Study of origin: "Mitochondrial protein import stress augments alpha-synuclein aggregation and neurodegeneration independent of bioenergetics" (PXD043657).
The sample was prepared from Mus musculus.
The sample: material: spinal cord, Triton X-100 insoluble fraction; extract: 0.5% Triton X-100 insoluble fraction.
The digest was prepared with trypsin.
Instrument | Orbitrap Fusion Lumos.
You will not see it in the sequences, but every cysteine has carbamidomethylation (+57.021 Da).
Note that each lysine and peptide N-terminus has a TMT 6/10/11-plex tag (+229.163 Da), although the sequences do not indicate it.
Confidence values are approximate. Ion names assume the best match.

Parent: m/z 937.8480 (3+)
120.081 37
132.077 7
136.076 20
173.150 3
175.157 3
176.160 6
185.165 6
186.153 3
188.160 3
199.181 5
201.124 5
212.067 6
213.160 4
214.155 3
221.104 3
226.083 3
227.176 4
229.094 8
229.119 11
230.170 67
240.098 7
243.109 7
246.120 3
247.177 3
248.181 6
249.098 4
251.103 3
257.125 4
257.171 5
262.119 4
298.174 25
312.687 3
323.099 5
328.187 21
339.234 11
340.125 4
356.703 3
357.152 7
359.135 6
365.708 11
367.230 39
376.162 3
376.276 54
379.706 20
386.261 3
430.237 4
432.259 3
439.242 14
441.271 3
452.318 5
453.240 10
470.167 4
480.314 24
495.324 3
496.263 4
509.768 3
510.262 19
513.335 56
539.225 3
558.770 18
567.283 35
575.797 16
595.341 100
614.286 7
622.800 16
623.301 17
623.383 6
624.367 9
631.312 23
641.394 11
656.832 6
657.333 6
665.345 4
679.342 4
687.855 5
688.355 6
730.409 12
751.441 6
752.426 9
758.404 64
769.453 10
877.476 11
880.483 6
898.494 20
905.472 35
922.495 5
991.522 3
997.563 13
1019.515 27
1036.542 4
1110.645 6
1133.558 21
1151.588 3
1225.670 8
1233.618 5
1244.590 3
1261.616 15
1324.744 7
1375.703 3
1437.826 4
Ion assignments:
mz,ion
376.276,y1
513.335,y2
257.171,y2++
641.394,y3
769.453,y4
898.494,y5
997.563,y6
1110.645,y7
1225.670,y8
1324.744,y9
1437.826,y10
367.230,b1
480.314,b2
595.341,b3
298.174,b3++
758.404,b4
379.706,b4++
905.472,b5
453.240,b5++
1019.515,b6
510.262,b6++
1133.558,b7
567.283,b7++
1261.616,b8
631.312,b8++
687.855,b9++
495.324,y2-H2O
623.383,y3-H2O
624.367,y3-NH3
312.687,y3-NH3++
751.441,y4-H2O
752.426,y4-NH3
880.483,y5-H2O
558.770,b7-NH3++
1244.590,b8-NH3
622.800,b8-NH3++
679.342,b9-NH3++
339.234,a1
452.318,a2
730.409,a4
877.476,a5
991.522,a6
1233.618,a8
185.165,internal-IV-CO
199.181,internal-II-CO
201.124,internal-ID-CO
213.160,internal-IV
227.176,internal-II
229.094,internal-NN
229.119,internal-ID
243.109,internal-NQ
257.125,internal-QQ
262.119,internal-FN
328.187,internal-IVD
357.152,internal-NNQ
376.162,internal-FNN
441.271,internal-IIVD
539.225,internal-YFNN
120.081,immonium F
136.076,immonium Y
230.170,tag ion
623.301,b8-NH3++ M+1
688.355,b9++ M+1
Leading candidate: HIDYFNNQIIVDLVEQQHK
Reliability: very strong, 99%
Elemental formula: C122[13C]8H201N31[15N]2O36 | Calculated monoisotopic mass: 2810.5121 Da | Precursor mass error: +3.6 ppm | Bonds covered: 18 of 18 | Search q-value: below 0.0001